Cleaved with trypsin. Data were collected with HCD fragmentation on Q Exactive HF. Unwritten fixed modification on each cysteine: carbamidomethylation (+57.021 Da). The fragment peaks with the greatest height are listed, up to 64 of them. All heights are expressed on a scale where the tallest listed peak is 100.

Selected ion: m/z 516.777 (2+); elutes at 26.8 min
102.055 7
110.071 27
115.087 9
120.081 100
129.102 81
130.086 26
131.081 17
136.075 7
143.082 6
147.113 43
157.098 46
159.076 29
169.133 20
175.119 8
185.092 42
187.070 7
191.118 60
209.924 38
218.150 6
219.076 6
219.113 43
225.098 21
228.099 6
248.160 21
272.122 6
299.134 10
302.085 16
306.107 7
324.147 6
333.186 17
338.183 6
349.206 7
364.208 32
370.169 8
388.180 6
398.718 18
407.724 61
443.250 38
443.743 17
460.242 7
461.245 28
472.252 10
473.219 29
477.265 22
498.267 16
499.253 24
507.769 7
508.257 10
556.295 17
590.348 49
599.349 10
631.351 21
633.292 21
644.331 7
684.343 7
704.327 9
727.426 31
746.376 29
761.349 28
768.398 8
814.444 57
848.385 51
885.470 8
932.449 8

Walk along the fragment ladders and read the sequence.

Converting the precursor at m/z 516.777 (2+) to neutral mass gives 1031.539 Da.

Take water plus a proton (19.018) as the start and read the y series from the C-terminus:
y1 147.113: +128.095 = K
y2 248.160: +101.047 = T
y3 349.206: +101.046 = T
y4 477.265: +128.059 = Q
y5 590.348: +113.083 = L/I
y7 814.444: +224.096 = a gap (could be H + S, in either order)
y8 885.470: +71.026 = A
From: last y ion; to: whole peptide (MH+); difference: 147.08 = F

From a start of one proton (1.007), the b ions read from the N-terminal end:
b2 219.113: +218.106 = a gap (could be A + F, in either order)
b? 556.295: +337.182 = an open gap
b? 684.343: +128.048 = Q
Last b -> MH+ - H2O (whole peptide): 330.19 = an open gap

These steps get as far as FA{224.096}LQTTK, leaving the gaps open. Each L may be isoleucine.

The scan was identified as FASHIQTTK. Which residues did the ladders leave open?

The gap of 224.096 is SH, calculated 224.091.
Its calculated mass is 1031.540 Da, and the precursor gives 1031.539.

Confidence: near certain
Fragment assignments:
| m/z | ion |
|---|---|
| 147.113 | y1 |
| 248.160 | y2 |
| 349.206 | y3 |
| 477.265 | y4 |
| 590.348 | y5 |
| 364.208 | y6 2+ |
| 814.444 | y7 |
| 407.724 | y7 2+ |
| 885.470 | y8 |
| 443.250 | y8 2+ |
| 219.113 | b2 |
| 556.295 | b5 |
| 684.343 | b6 |
| 129.102 | y1-H2O |
| 130.086 | y1-NH3 |
| 460.242 | y4-NH3 |
| 398.718 | y7-H2O 2+ |
| 191.118 | a2 |
| 507.769 | p-H2O 2+ |
| 508.257 | p-NH3 2+ |
| 131.081 | internal-AS-CO |
| 159.076 | internal-AS |
| 225.098 | internal-SH |
| 338.183 | internal-SHI |
| 110.071 | imm(H) |
| 120.081 | imm(F) |